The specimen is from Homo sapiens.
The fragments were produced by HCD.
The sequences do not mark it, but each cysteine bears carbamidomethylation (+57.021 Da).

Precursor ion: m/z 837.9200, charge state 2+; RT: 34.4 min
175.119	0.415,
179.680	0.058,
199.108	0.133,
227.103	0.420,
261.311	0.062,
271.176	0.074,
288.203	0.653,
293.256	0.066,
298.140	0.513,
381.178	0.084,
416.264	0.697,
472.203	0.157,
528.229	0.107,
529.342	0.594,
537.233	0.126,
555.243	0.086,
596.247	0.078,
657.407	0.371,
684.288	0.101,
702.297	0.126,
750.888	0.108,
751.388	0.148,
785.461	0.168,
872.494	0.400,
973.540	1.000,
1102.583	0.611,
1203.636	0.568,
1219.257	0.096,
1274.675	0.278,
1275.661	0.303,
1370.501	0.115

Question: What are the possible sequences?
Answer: SSPEATETSQQLQLR
Posterior probability: 0.99

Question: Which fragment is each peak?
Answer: y1 (175.119), y2 (288.203), y3 (416.264), y4 (529.342), y5 (657.407), y6 (785.461), y7 (872.494), y8 (973.540), y9 (1102.583), y10 (1203.636), y11 (1274.675), y13(2+) (750.888), b5 (472.203), b7 (702.297), y2-NH3 (271.176), b6-H2O (555.243), b7-H2O (684.288), internal PE-CO (199.108), internal PE (227.103), internal PEA (298.140), internal PEATE (528.229), y13(2+) M+1 (751.388)

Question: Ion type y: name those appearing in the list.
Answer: y1, y2, y3, y4, y5, y6, y7, y8, y9, y10, y11 and y13.

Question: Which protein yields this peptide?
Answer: NFATC2-interacting protein (NFATC2IP, Q8NCF5), residues 337 to 351.

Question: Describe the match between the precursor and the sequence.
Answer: Theory gives m/z 837.9183; the error is then +2.0 ppm.